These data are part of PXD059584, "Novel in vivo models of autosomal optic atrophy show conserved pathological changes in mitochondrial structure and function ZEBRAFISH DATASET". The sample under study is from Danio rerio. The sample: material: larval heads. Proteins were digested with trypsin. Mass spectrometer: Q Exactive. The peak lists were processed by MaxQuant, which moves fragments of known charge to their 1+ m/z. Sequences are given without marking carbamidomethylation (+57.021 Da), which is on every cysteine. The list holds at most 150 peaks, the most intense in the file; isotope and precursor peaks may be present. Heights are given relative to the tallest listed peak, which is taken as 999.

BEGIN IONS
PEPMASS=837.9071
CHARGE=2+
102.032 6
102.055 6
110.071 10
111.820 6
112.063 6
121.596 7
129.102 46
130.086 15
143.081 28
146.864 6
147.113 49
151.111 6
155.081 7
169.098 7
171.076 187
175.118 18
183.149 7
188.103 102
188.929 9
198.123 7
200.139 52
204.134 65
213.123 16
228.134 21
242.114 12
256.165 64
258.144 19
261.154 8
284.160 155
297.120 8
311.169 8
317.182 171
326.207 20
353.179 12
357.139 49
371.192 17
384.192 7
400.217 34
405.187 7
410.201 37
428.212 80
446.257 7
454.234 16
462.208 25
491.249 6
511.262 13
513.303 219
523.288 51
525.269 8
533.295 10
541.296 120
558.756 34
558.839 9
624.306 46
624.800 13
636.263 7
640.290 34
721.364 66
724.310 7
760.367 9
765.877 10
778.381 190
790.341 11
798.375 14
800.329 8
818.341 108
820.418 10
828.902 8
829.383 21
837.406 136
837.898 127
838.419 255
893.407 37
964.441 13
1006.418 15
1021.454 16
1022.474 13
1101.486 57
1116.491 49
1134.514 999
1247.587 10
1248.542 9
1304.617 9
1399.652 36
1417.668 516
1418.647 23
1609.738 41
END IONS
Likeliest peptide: SGLP(ox)GLP(ox)GADGPP(ox)GHP(ox)GK, 0.75; else something else, 0.25
Measured neutral mass: 1673.800 Da
Peak annotations:
y1: 147.113
y2: 204.134
y3: 317.182
y4: 454.234
y5: 511.262
y6: 624.306
y7: 721.364
y8: 778.381
y9: 893.407
y10: 964.441
y11: 1021.454
y12: 1134.514
y13: 1247.587
y14: 1304.617
y15: 1417.668
y16^2+: 765.877
b3: 258.144
b4: 371.192
b5: 428.212
b6: 541.296
y1-18: 129.102
y1-17: 130.086
y12-18: 1116.491
y12-18^2+: 558.756
y15-18: 1399.652
b4-18: 353.179
b5-18: 410.201
b6-18: 523.288
a5: 400.217
a6: 513.303
p-18^2+: 828.902
p-17^2+: 829.383
internal P(ox)G-28: 143.081
internal GP: 155.081
internal P(ox)G: 171.076
internal P(ox)GA: 242.114
internal GLP(ox): 284.160
internal P(ox)GAD: 357.139
internal PP(ox)GH: 405.187
internal P(ox)GLP(ox)GA: 525.269
imm H: 110.071